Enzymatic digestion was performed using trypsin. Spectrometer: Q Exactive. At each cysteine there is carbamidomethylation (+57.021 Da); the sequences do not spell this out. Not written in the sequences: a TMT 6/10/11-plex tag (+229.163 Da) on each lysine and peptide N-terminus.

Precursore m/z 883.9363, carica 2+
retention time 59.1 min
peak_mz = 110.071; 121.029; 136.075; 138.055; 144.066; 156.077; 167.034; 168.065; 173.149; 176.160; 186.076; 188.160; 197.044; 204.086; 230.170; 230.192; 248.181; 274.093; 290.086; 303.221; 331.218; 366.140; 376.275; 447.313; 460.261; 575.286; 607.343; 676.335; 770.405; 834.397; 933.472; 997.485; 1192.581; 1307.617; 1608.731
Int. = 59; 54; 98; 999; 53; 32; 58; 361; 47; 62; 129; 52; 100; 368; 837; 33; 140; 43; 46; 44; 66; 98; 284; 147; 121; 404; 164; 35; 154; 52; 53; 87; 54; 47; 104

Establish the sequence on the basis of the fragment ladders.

The precursor is at m/z 883.9363, its charge is 2+, and its neutral mass is 1765.858 Da.

y ladder from the C-terminus, baseline water + proton = 19.018:
y1 376.275: +357.257 = K(+229.16)
y2 447.313: +71.038 = A
y3 607.343: +160.030 = C(+57.02)
y4 770.405: +163.062 = Y
y5 933.472: +163.067 = Y
y ion 1192.581: +259.109 = a gap that may be C(+57.02) + V, or M + Q (this step gives no order)
y ion 1307.617: +115.036 = D
Taking the last y ion from MH+ leaves 459.25 = a gap that may be E + T, after taking off the terminal +229.16 (this step gives no order)

Starting from a proton (1.007), the b series reads from the N-terminus:
b1 331.218: +330.211 = T with the terminal +229.16
b2 460.261: +129.043 = E
b3 575.286: +115.025 = D
b4 676.335: +101.049 = T
b6 834.397: +158.062 = a gap that may be A + S, or G + T (this step gives no order)

Result: TEDT{158.062}YYCAK, incomplete where a mass is shown.

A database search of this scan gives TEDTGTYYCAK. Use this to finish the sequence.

- GT: calculated 158.069, observed 158.062
Its calculated mass is 1765.860 Da, and the precursor gives 1765.858.

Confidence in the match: 0.99
Ion assignments: immonium Y 136.08, tag ion 230.17, a1 303.22, b1 331.22, y1 376.28, y2 447.31, b2 460.26, b3 575.29, y3 607.34, b4 676.34, y4 770.41, b6 834.40, y5 933.47, y8 1192.58, y9 1307.62